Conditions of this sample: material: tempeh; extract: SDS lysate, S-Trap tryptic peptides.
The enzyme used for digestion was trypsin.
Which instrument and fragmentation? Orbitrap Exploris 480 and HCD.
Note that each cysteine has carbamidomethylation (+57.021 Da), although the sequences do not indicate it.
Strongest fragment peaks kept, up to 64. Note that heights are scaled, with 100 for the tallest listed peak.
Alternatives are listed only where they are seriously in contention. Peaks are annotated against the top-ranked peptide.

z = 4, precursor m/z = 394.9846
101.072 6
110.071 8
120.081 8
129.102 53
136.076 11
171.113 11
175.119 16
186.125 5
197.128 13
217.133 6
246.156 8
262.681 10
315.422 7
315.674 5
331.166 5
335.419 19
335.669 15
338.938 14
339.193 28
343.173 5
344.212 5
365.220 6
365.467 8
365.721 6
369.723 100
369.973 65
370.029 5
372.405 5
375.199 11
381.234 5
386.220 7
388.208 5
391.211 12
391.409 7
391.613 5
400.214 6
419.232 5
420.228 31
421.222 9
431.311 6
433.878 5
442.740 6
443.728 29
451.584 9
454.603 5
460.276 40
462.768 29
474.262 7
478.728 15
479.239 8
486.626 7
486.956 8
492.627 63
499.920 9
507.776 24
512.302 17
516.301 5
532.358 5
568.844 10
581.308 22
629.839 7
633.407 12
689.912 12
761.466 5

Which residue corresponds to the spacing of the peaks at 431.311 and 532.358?
The gap comes to 101.047. The residue that fits is threonine (T), residue mass 101.048.

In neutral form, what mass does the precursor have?
First m/z − 1.00728, then × 4: 1575.909 Da.

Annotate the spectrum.
m/z 175.119: y(1) +R
m/z 431.311: y(3) +KK
m/z 532.358: y(4) +T
m/z 633.407: y(5) +T
m/z 761.466: y(6) +Q
m/z 381.234: y(6)++
m/z 462.768: y(7)++ +Y
m/z 512.302: y(8)++ +V
m/z 568.844: y(9)++ +L
m/z 689.912: y(12)++ +GGK
m/z 460.276: y(12)+++
m/z 492.627: y(13)+++ +P
m/z 369.723: y(13)++++
m/z 171.113: a(2)
m/z 101.072: imm(Q)
m/z 136.076: imm(Y)
m/z 369.973: y(13)++++ iso1

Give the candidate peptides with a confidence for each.
TPGGKLVYQTTKKR
Certainty: 99%